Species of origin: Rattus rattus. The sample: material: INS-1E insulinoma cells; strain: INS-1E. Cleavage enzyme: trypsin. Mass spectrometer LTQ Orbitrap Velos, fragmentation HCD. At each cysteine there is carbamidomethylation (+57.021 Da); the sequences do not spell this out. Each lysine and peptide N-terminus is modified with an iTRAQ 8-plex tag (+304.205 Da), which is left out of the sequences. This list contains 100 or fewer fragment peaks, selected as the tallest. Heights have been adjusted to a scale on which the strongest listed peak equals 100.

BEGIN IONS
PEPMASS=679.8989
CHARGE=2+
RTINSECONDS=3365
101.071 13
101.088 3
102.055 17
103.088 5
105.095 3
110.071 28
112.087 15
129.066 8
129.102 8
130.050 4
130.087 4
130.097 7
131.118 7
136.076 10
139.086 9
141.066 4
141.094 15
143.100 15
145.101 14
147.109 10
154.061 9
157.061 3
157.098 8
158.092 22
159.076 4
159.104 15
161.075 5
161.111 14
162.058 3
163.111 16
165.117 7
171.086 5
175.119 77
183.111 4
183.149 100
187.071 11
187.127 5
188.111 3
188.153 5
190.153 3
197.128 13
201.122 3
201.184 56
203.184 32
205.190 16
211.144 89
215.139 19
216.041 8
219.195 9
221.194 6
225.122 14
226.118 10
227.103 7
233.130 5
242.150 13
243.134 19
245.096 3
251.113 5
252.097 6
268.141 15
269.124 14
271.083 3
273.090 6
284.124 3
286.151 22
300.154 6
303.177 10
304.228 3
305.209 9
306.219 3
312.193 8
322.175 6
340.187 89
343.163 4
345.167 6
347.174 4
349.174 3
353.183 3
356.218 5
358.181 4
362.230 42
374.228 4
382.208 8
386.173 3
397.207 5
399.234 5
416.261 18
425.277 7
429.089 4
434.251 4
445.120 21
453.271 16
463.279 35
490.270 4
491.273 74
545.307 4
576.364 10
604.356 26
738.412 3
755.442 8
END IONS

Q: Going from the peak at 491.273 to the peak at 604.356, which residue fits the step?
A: The step is 113.083; leucine or isoleucine (L/I) has residue mass 113.084 and matches it.

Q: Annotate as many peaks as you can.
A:
- 101.07: imm Q
- 102.06: imm E
- 112.09: imm R-17
- 158.09: y1-17
- 175.12: y1
- 286.15: y2-17
- 303.18: y2
- 305.21: intact tag
- 322.18: int EIP-18
- 340.19: int EIP
- 356.22: int LEL
- 362.23: b1
- 399.23: y3-17
- 416.26: y3
- 453.27: int EIPL
- 463.28: a2
- 490.27: y8-18^2
- 491.27: b2
- 545.31: y4
- 576.36: a3
- 604.36: b3
- 738.41: y6-17
- 755.44: y6

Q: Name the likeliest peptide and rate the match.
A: GEIPLELQR, 99%

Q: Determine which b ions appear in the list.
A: b1, b2 and b3.

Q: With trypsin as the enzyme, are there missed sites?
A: There are none.

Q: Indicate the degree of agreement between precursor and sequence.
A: The computed m/z is 679.9009; the error is therefore -2.9 ppm.